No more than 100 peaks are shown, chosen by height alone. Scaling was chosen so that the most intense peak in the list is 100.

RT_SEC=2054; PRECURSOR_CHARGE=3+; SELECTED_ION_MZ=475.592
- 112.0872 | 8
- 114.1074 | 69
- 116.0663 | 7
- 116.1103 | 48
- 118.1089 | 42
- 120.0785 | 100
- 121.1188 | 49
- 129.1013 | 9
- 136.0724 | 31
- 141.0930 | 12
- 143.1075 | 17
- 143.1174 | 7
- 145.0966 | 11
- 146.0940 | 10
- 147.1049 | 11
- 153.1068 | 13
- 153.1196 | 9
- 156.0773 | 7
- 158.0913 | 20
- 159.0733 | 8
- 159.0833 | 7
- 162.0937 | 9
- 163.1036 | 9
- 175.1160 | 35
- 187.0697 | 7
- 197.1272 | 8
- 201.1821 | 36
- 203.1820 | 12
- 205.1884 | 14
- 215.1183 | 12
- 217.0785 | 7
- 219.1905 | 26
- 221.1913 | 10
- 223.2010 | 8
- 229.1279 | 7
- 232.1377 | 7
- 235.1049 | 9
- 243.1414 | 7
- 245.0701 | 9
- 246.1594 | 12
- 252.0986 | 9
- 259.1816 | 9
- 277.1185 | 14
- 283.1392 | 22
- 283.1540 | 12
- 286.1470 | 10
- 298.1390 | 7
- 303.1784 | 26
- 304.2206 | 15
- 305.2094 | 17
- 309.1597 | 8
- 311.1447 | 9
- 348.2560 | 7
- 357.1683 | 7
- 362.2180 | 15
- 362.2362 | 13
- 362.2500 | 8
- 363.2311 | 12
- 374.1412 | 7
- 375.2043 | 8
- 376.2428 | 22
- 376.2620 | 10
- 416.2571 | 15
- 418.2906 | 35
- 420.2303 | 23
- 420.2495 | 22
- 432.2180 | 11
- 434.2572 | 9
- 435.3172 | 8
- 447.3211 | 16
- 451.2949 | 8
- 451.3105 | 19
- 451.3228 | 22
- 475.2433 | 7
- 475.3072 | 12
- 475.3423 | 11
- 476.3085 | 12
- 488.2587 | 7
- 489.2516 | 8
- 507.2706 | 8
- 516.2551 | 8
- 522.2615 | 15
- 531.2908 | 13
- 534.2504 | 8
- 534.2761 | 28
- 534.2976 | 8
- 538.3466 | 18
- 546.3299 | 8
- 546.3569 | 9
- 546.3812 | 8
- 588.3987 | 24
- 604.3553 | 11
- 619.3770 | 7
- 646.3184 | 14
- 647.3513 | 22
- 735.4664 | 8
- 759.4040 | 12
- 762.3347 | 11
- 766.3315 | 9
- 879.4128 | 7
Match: (+304.21)-LQIEDFEAR
Estimated confidence: 90%
Modifications: an iTRAQ 8-plex tag on the N-terminus
Elemental formula: C56[13C]7H101N16[15N]O20
Theoretical neutral mass: 1423.7614 Da
Protein match: NADH dehydrogenase [ubiquinone] 1 alpha subcomplex subunit 13 (NDUFA13, A0ABI8AER6)
Position in protein: 60-68
Observed mass: 1423.754 Da
Order not fixed by the main ion series: E4-D5
Marked peaks: y1 at 175.1160, y2 at 246.1594, y3 at 375.2043, y4 at 522.2615, y6 at 766.3315, y7 at 879.4128, b1 at 418.2906, b2 at 546.3569, y1-17 at 158.0913, y2-17 at 229.1279, imm(R-17) at 112.0872, intact tag at 305.2094, reporter at 114.1074, reporter at 116.1103, reporter at 118.1089, reporter at 121.1188

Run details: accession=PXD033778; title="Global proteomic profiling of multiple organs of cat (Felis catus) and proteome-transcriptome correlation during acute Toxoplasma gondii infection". The sample under study is from Felis catus. Sample details: time: 7 days post-infection. Digestion of the proteins employed trypsin. The instrument was TripleTOF 5600.